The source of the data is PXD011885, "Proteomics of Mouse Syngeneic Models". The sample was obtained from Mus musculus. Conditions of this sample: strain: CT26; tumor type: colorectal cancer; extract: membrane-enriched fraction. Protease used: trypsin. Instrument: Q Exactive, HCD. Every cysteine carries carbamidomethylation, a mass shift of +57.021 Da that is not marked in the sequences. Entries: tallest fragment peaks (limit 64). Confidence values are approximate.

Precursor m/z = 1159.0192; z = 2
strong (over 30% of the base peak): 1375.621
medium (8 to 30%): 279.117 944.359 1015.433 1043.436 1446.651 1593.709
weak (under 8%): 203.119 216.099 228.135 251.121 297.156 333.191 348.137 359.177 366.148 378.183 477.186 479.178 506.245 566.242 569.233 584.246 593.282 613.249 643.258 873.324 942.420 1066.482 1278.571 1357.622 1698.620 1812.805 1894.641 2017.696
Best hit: FMVQSMFAPPDTSDMEAVWK [0.99]
Molecular formula: C104H153N23O31S3 | Backbone bonds with an ion: 10 of 19 | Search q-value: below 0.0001 | Protein match: Vesicle-associated membrane protein-associated protein B (Vapb, Q9QY76) | Location: 88-107
Fragment assignments: 333.191 = y2+ | 1066.482 = y9+ | 1278.571 = y11+ | 1375.621 = y12+ | 1446.651 = y13+ | 1593.709 = y14+ | 279.117 = b2+ | 378.183 = b3+ | 506.245 = b4+ | 593.282 = b5+ | 942.420 = b8+ | 1357.622 = y12-H2O+ | 251.121 = a2+ | 216.099 = int(QS) | 228.135 = int(VQ) | 348.137 = int(SMF-H2O) | 359.177 = int(MVQ) | 366.148 = int(SMF) | 613.249 = int(PPDTSD)